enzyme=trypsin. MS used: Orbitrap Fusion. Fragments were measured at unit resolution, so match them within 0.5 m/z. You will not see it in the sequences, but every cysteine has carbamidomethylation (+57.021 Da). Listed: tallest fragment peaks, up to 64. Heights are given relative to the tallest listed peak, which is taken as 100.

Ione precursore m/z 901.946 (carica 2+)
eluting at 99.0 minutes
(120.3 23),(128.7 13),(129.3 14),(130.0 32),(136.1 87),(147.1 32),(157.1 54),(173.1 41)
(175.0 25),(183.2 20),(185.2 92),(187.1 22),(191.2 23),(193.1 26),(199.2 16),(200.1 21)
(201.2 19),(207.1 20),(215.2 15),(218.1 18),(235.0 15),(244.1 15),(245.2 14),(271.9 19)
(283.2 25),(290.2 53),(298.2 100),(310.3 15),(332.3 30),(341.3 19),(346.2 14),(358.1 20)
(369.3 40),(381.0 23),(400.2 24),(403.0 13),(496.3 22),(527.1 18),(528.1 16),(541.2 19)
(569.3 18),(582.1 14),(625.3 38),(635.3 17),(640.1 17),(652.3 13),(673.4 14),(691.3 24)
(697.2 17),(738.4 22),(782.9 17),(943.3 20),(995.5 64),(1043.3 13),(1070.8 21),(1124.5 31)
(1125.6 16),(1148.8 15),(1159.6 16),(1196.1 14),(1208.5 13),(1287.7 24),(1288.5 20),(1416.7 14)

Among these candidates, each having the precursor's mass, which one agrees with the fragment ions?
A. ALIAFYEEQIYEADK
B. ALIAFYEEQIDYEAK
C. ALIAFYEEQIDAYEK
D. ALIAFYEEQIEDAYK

D, sequence ALIAFYEEQIEDAYK.

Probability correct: 99%
Assignments: 298.2 b3; 185.2 b2; 136.1 imm(Y); 995.5 y8; 157.1 a2; 369.3 b4; 625.3 y5; 147.1 y1; 1124.5 y9; 1287.7 y10; 738.4 y6; 496.3 y4; 1288.5 y10 iso1; 341.3 a4; 1125.6 y9 iso1; 310.3 y2; 1416.7 y11-H2O